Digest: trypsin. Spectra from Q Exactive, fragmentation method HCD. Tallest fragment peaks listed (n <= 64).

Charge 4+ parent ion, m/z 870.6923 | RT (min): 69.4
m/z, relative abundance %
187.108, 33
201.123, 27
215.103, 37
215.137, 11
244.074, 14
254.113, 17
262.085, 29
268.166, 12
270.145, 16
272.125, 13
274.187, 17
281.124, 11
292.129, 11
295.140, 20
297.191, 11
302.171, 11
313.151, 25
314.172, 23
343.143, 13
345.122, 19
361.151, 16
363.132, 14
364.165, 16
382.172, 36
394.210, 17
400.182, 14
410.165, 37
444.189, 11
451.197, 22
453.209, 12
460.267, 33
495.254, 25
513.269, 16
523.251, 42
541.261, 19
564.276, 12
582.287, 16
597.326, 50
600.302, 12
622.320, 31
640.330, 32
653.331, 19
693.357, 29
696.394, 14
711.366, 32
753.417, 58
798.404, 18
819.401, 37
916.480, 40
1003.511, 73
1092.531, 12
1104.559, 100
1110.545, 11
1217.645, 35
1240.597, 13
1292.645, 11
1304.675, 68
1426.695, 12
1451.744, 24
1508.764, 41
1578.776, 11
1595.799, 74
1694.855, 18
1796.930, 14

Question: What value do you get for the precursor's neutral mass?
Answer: Neutral mass: 3478.740 Da; formula: (m/z − 1.00728) × 4.

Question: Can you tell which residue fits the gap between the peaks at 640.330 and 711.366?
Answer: That is a gap of 71.036, so it matches alanine (A) (residue mass 71.037).

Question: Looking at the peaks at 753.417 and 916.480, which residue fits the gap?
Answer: The residue mass of tyrosine (Y) is 163.063, which matches the gap of 163.063.

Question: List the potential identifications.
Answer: ESGPGLVAPSQSLSITC(+57.02)TVSGFSLTSYGVHWVR, near certain

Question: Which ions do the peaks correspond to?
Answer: 187.108 (int. VS), 201.123 (int. SL), 215.137 (int. IT), 244.074 (int. TC(+57.02)-H2O), 262.085 (int. TC(+57.02)), 268.166 (int. PGL), 274.187 (y2), 292.129 (int. SGF), 295.140 (int. PSQ-H2O), 302.171 (int. SIT), 313.151 (int. PSQ), 343.143 (int. C(+57.02)TV-H2O), 345.122 (int. TC(+57.02)T-H2O), 361.151 (int. C(+57.02)TV), 363.132 (int. TC(+57.02)T), 400.182 (int. PSQS), 410.165 (b5-H2O), 460.267 (y3), 513.269 (a6), 523.251 (b6-H2O), 541.261 (b6), 597.326 (y4), 600.302 (int. PSQSLS), 622.320 (b7-H2O), 640.330 (b7), 693.357 (b8-H2O), 696.394 (y5), 711.366 (b8), 753.417 (y6), 798.404 (y14^2), 916.480 (y7), 1003.511 (y8), 1092.531 (b12-H2O), 1104.559 (y9), 1110.545 (b12), 1217.645 (y10), 1292.645 (b14-H2O), 1304.675 (y11), 1451.744 (y12), 1508.764 (y13), 1578.776 (y14-NH3), 1595.799 (y14), 1694.855 (y15)

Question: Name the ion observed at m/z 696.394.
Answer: You are looking at y5 at m/z 696.394, which corresponds to the last 5 residues (VHWVR), charge 1+.

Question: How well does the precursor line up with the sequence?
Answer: The error is +6.0 ppm, given a calculated m/z of 870.6871.